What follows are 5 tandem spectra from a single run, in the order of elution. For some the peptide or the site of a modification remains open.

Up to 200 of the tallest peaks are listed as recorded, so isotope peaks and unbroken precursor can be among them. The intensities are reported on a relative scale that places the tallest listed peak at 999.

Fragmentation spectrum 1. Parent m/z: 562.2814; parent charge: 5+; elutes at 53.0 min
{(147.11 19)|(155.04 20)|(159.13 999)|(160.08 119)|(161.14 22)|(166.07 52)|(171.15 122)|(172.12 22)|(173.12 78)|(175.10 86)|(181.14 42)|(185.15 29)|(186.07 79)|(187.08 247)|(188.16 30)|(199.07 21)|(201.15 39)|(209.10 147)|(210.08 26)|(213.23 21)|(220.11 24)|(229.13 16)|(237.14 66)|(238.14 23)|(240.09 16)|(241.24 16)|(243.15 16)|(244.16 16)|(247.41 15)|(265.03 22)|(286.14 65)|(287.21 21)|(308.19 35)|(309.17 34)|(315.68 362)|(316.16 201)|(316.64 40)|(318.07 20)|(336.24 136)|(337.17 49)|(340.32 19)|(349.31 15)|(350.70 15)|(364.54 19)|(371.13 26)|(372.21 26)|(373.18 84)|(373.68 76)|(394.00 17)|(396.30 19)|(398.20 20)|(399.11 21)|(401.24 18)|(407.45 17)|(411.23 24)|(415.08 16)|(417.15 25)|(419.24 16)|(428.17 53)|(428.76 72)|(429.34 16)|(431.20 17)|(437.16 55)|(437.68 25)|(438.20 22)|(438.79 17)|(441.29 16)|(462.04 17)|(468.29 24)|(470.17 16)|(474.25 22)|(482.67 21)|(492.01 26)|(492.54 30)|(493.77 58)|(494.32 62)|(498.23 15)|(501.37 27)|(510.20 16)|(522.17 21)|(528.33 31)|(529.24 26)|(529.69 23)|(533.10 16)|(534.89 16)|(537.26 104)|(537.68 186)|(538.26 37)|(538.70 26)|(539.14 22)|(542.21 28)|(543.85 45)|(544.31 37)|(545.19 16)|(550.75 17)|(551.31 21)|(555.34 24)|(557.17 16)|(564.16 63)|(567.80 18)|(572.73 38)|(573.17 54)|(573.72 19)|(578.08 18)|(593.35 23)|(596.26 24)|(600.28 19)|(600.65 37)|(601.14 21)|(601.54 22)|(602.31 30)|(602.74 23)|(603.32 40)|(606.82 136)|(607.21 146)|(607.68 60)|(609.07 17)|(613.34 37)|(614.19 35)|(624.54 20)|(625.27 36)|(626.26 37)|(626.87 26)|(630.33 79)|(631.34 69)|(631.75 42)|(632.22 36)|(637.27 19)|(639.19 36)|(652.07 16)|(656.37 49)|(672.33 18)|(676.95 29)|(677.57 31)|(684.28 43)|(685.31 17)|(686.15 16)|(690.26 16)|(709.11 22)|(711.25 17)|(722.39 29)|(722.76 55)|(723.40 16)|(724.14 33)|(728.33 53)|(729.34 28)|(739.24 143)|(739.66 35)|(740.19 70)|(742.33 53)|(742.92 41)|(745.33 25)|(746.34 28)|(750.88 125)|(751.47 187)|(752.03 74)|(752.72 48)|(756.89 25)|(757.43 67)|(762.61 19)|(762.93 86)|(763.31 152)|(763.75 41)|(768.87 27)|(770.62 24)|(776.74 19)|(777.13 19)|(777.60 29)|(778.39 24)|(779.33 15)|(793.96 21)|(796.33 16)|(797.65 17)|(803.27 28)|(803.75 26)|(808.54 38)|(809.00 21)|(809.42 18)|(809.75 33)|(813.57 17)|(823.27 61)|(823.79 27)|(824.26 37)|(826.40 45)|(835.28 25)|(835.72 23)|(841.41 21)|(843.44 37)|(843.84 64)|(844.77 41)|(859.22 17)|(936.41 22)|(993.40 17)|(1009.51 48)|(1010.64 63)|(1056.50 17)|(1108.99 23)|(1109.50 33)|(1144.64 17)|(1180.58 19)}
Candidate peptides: {"SVVVHAGEDDLGKGGNQASLQN(deam)GNAGRR": 0.95, "SVVVHAGEDDLGKGGNQASLQNGN(deam)AGRR": 0.05}
Mods: deamidation on N22; Elemental formula: C113H187N41O43; Monoisotopic mass: 2806.3706 Da; Taxon: Mus musculus
What each peak is, taking the likeliest candidate: 175.10 y1, 630.33 y6, 315.68 y6^2+, 745.33 y7, 373.18 y7^2+, 537.26 y10^2+, 750.88 y15^2+, 739.24 y22^3+, 762.93 y23^3+, 187.08 b2, 286.14 b3, 593.35 b6, 1009.51 b10, 159.13 a2

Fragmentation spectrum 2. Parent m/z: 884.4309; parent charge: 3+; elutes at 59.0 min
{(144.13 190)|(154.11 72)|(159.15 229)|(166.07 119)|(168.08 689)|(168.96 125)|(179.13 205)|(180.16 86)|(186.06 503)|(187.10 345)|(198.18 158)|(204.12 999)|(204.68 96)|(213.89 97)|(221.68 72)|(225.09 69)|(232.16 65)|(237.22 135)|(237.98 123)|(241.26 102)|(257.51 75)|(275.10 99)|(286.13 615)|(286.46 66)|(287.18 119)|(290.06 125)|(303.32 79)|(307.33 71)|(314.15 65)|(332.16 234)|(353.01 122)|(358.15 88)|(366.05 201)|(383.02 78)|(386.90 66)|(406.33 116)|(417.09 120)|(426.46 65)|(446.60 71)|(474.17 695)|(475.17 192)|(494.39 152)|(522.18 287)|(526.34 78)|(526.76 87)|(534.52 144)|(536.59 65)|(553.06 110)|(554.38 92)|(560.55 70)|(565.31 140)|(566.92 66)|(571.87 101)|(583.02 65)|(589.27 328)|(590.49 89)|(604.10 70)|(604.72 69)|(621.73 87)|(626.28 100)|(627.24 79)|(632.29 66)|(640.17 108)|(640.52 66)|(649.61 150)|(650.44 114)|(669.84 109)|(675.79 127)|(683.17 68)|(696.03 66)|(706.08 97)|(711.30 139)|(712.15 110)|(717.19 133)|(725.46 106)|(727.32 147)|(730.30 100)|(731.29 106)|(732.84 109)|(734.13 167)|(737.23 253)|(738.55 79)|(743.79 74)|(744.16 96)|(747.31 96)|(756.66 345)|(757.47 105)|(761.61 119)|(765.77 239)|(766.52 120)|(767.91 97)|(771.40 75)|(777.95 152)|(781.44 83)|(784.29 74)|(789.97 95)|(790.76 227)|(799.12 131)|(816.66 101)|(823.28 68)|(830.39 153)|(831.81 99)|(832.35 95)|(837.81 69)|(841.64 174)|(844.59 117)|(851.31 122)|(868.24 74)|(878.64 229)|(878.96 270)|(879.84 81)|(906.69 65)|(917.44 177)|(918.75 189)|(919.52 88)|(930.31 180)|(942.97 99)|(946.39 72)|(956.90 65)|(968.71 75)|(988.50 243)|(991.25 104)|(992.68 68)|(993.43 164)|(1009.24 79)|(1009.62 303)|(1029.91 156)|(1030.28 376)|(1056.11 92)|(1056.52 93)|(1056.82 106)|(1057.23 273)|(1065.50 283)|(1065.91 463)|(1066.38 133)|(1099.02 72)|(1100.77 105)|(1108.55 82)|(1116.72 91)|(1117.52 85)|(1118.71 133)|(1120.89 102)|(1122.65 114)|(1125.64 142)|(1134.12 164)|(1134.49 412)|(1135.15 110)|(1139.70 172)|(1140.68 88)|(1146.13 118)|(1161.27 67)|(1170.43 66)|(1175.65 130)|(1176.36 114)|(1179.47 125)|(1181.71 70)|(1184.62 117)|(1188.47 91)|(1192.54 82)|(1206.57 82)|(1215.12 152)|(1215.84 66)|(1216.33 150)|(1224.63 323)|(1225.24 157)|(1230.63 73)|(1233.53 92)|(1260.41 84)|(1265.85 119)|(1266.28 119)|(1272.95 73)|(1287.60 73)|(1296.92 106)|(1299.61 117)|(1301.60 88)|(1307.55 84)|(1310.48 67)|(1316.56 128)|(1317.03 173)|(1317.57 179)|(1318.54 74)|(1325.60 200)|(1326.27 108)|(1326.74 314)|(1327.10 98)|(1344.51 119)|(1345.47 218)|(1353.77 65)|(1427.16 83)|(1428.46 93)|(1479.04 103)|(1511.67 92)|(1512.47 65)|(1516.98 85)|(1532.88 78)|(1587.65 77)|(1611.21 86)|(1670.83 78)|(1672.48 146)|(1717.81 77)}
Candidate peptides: {"SVVVHAGEDDLGKGGNQASLQN(deam)GNAGR": 0.95}
Mods: deamidation on N22; Elemental formula: C107H175N37O42; Monoisotopic mass: 2650.2695 Da; Taxon: Mus musculus
What each peak is: 232.16 y2, 303.32 y3, 474.17 y5, 589.27 y6, 830.39 y8, 917.44 y9, 988.50 y10, 1230.63 y12, 1287.60 y13, 1030.28 y21^2+, 1065.91 y22^2+, 1134.49 y23^2+, 756.66 y23^3+, 286.13 b3, 1009.62 b10, 1179.47 b12, 832.35 b17^2+, 632.29 b7-H2O, 1717.81 b18-NH3, 159.15 a2, 565.31 a6, 475.17 y5 M+1

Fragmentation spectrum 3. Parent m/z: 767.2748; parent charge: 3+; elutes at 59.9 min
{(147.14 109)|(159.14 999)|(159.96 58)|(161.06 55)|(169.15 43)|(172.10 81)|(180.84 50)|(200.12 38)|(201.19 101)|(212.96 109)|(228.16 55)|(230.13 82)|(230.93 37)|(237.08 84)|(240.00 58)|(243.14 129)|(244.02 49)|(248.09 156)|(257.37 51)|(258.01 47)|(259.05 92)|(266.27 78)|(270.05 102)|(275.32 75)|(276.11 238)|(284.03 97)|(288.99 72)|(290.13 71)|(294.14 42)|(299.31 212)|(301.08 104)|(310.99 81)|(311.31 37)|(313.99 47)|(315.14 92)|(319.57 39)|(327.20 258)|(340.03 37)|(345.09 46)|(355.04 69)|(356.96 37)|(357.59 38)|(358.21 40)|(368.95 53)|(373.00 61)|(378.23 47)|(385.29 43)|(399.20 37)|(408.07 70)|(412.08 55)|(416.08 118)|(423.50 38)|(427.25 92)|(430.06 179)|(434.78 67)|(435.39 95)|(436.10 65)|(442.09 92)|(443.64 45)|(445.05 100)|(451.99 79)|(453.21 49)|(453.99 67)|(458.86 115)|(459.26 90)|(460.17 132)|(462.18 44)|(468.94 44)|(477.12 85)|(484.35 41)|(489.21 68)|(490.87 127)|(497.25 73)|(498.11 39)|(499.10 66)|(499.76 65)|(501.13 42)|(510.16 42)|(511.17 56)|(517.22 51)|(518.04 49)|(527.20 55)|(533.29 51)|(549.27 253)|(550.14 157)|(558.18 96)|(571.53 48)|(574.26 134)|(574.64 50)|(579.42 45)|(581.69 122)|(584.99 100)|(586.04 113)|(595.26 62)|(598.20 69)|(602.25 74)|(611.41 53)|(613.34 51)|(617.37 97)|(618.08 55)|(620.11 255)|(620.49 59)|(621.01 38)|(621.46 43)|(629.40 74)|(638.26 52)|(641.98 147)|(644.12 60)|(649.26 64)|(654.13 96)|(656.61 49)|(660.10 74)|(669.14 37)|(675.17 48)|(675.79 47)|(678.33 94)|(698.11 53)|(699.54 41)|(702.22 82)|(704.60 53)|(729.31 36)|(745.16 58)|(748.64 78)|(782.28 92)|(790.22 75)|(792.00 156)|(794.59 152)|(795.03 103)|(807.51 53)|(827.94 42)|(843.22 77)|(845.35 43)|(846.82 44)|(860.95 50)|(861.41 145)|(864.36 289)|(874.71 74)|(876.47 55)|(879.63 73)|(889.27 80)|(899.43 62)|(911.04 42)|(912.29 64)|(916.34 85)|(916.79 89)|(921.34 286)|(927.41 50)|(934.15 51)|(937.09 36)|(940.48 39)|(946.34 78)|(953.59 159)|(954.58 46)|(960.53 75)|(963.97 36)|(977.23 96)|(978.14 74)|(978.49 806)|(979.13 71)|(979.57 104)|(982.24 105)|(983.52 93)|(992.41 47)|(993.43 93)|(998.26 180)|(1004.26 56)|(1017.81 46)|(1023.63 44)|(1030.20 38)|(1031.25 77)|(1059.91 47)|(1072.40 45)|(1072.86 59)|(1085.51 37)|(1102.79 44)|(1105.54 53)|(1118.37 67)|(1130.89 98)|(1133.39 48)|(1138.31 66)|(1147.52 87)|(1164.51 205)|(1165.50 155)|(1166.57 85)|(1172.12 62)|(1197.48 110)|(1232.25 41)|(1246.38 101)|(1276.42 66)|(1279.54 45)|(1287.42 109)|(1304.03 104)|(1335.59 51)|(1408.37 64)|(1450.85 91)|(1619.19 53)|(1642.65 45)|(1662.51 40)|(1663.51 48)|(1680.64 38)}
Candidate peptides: {"C(cam)DPSC(cam)PN(deam)GSC(cam)WGGGEENC(cam)QK": 0.90}
Mods: carbamidomethylation on C1, carbamidomethylation on C5, deamidation on N7, carbamidomethylation on C10 and carbamidomethylation on C18; Elemental formula: C88H130N28O37S4; Monoisotopic mass: 2298.8035 Da; Taxon: Mus musculus
What each peak is: 147.14 y1, 549.27 y4, 678.33 y5, 864.36 y7, 978.49 y9, 1164.51 y10, 1680.64 y15, 276.11 b2, 460.17 b4, 620.11 b5, 889.27 b8, 1147.52 y10-NH3, 442.09 b4-H2O, 248.09 a2, 159.14 imm(W), 1165.50 y10 M+1

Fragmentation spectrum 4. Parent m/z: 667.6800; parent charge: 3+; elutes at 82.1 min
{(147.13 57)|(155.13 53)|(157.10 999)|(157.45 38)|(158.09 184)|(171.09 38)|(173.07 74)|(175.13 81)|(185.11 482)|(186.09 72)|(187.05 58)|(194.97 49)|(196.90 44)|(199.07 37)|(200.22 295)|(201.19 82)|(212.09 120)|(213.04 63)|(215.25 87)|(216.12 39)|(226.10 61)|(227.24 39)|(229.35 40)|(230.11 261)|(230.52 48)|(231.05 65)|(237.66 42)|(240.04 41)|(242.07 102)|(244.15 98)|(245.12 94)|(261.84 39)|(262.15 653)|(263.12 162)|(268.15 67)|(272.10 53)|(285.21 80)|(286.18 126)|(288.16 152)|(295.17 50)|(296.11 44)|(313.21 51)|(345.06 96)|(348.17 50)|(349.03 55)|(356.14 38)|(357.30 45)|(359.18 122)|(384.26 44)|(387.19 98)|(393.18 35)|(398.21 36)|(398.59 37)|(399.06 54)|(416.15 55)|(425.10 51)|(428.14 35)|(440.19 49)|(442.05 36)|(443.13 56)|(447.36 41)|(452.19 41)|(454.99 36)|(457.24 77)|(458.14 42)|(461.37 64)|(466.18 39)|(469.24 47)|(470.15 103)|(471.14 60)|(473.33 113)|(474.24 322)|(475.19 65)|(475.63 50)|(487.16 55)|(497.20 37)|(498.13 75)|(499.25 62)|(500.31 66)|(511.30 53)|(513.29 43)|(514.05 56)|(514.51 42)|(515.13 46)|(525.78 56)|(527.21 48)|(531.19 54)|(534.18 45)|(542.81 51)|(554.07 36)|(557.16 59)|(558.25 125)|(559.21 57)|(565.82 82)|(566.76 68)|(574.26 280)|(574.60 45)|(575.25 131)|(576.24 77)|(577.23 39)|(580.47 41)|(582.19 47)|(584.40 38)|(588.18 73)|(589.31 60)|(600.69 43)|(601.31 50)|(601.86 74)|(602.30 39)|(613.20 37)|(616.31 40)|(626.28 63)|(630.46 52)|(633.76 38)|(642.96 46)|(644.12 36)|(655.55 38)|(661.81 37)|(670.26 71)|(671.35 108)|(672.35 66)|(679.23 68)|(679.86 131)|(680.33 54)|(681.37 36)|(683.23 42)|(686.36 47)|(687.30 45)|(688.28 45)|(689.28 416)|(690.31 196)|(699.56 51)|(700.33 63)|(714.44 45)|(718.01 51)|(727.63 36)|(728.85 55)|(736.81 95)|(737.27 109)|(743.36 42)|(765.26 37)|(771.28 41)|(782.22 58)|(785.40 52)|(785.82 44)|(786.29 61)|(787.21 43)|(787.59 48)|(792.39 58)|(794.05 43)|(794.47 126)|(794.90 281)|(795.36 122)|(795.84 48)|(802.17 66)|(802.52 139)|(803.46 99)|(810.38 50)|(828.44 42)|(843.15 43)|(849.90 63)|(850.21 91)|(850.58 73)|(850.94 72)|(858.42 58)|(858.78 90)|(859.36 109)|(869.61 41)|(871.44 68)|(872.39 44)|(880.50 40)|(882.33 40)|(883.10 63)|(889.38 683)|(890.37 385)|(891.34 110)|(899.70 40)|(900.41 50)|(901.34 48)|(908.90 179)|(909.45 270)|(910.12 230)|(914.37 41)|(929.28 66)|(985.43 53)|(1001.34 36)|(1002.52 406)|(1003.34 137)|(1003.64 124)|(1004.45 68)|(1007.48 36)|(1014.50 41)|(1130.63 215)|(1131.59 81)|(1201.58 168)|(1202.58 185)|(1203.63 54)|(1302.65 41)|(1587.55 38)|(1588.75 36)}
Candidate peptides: {"ALTQDDGVAKLSINTPN(deam)SR": 0.99}
Mods: deamidation on N17; Elemental formula: C83H141N25O32; Monoisotopic mass: 2000.0174 Da; Taxon: Mus musculus
What each peak is: 175.13 y1, 262.15 y2, 474.24 y4, 575.25 y5, 288.16 y5^2+, 689.28 y6, 345.06 y6^2+, 802.52 y7, 889.38 y8, 1002.52 y9, 1130.63 y10, 565.82 y10^2+, 1201.58 y11, 679.86 y13^2+, 737.27 y14^2+, 794.90 y15^2+, 858.78 y16^2+, 909.45 y17^2+, 185.11 b2, 286.18 b3, 244.15 y2-H2O, 359.18 y3-H2O, 558.25 y5-NH3, 626.28 b6-H2O, 157.10 a2 or y1-H2O, 671.35 y6-H2O or y13-NH3^2+, 475.19 y4 M+1, 559.21 y5-NH3 M+1, 690.31 y6 M+1, 890.37 y8 M+1, 1003.34 y9 M+1, 1131.59 y10 M+1

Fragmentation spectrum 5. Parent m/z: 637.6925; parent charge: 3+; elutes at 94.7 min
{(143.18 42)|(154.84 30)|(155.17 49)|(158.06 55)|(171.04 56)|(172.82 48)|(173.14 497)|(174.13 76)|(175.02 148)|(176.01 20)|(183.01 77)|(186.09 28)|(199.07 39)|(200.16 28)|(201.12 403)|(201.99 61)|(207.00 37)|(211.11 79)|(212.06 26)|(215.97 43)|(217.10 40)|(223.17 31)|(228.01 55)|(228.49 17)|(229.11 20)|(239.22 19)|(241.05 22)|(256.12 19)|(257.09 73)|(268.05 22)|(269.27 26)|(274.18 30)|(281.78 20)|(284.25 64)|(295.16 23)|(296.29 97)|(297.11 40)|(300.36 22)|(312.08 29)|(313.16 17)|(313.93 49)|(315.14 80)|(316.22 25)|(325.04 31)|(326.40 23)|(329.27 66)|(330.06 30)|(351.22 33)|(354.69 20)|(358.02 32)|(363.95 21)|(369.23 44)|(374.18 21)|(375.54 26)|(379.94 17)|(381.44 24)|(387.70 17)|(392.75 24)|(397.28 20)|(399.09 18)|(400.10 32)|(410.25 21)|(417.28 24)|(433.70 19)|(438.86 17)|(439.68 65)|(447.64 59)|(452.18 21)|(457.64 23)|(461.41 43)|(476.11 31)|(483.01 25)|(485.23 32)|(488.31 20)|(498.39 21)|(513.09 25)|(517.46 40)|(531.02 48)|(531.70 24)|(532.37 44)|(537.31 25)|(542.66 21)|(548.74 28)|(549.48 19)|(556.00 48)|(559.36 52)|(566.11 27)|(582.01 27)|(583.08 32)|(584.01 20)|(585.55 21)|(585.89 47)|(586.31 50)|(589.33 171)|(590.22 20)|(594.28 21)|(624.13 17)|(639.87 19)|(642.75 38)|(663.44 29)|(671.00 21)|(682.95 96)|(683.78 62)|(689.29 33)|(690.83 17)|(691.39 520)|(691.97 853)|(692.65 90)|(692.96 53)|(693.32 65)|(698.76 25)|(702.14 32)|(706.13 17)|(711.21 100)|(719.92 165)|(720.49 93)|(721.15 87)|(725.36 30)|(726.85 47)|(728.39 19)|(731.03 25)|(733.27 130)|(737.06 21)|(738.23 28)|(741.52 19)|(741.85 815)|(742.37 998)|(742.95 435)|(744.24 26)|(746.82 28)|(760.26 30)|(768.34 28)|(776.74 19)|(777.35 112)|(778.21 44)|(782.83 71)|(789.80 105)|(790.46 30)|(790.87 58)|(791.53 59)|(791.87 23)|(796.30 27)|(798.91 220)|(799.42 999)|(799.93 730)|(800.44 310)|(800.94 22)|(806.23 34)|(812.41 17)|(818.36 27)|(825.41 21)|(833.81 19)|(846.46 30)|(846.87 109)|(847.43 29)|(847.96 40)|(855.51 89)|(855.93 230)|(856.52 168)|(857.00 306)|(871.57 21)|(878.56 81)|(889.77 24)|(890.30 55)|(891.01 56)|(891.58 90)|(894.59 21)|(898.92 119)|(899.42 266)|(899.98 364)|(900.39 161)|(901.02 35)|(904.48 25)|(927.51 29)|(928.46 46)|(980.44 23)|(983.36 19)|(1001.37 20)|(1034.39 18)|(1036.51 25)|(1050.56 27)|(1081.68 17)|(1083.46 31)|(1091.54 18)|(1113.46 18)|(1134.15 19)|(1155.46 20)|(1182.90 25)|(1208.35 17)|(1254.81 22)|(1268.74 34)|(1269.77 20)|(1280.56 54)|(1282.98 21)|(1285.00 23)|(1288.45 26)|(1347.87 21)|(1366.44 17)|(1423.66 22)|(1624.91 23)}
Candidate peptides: {"LSINTPNSRQ(deam)PLTITVR": 0.45, "LSINTPN(deam)SRQPLTITVR": 0.15}
What each peak is, taking the likeliest candidate: 175.02 y1, 274.18 y2, 589.33 y5, 928.46 y8, 691.97 y12^2+, 742.37 y13^2+, 799.93 y14^2+, 855.93 y15^2+, 899.98 y16^2+, 201.12 b2, 1423.66 b13, 682.95 y12-H2O^2+, 846.87 y15-H2O^2+, 296.29 b3-H2O, 173.14 a2, 590.22 y5 M+1

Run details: Sample source (organism): Mus musculus. The sample was digested using trypsin. Low-resolution MS/MS; allow 0.5 m/z on fragment masses.